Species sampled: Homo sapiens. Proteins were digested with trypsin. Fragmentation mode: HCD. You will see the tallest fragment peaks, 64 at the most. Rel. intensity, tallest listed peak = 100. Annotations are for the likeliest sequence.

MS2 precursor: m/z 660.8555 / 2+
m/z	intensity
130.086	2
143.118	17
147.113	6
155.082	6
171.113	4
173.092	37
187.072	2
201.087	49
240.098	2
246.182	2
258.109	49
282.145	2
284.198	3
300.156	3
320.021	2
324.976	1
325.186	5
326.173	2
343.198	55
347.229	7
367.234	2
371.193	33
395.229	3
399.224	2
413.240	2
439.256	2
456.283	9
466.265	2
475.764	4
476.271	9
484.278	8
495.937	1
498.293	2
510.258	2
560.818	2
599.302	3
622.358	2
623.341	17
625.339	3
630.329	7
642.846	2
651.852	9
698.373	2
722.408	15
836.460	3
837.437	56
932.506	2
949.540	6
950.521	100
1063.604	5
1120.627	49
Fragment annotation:
- 130.086: y1-17
- 143.118: internal GI-28
- 147.113: y1
- 171.113: internal GI
- 173.092: a2
- 187.072: internal EG
- 201.087: b2
- 240.098: b3-18
- 246.182: y2
- 258.109: b3
- 282.145: internal EGI-18
- 284.198: internal GIL
- 300.156: internal EGI
- 343.198: a4
- 347.229: y3
- 371.193: b4
- 399.224: internal GILD
- 413.240: internal EGIL
- 456.283: a5
- 466.265: b5-18
- 475.764: y8^2+
- 476.271: y4
- 484.278: b5
- 560.818: y10^2+
- 599.302: b6
- 623.341: y5
- 625.339: y11^2+
- 651.852: precursor-18^2+
- 698.373: b7
- 722.408: y6
- 837.437: y7
- 932.506: y8-18
- 950.521: y8
- 1063.604: y9
- 1120.627: y10
Best match: AEGILDVFQ[+0.9840]TVK
Confidence: high
Mods: deamidation on Q9
Chemical formula: C60H97N13O20
Calculated monoisotopic mass: 1319.6973 Da
Matched intensity: 92%
Protein match: Receptor-type tyrosine-protein phosphatase alpha (PTPRA, P18433)
Species: Homo sapiens
Precursor neutral mass: 1319.696 Da